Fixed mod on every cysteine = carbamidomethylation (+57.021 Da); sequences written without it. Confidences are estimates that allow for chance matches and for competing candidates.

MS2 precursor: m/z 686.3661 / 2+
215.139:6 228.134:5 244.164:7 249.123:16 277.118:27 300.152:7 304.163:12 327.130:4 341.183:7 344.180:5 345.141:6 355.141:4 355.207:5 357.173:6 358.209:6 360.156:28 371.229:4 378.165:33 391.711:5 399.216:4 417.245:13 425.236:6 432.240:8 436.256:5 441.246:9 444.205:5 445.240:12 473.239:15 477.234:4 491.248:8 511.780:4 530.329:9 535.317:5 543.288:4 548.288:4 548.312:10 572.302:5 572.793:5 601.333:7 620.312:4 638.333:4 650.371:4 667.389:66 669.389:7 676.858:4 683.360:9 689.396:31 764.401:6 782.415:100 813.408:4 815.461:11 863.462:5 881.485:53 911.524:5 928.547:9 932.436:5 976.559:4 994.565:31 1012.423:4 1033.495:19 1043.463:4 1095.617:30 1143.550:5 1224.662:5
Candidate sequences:
#1 FETLVN(deam)HLIER	99%
Modifications: deamidation on N6; Chemical formula: C62H98N16O19; Calculated mass: 1370.7194 Da; Explained intensity: 66%; Cleavages seen: 9 of 10; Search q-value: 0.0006; Precursor neutral mass: 1370.718 Da; Order taken from the database: E10-R11
Peak assignments: TL internal = 215.139, a2 = 249.123, b2 = 277.118, y2 = 304.163, ETL internal = 344.180, b3-H2O = 360.156, b3 = 378.165, y6++ = 391.711, y3 = 417.245, y7-H2O++ = 432.240, y7++ = 441.246, b4-H2O = 473.239, b4 = 491.248, y4 = 530.329, y9++ = 548.312, b5-H2O = 572.302, y5 = 667.389, y6-H2O = 764.401, y6 = 782.415, y7 = 881.485, y8-H2O = 976.559, y8 = 994.565, y9 = 1095.617, y10 = 1224.662

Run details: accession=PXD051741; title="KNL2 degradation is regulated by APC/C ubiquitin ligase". The sample is from Arabidopsis thaliana. Digestion protease: trypsin. Note that the instrument was maXis.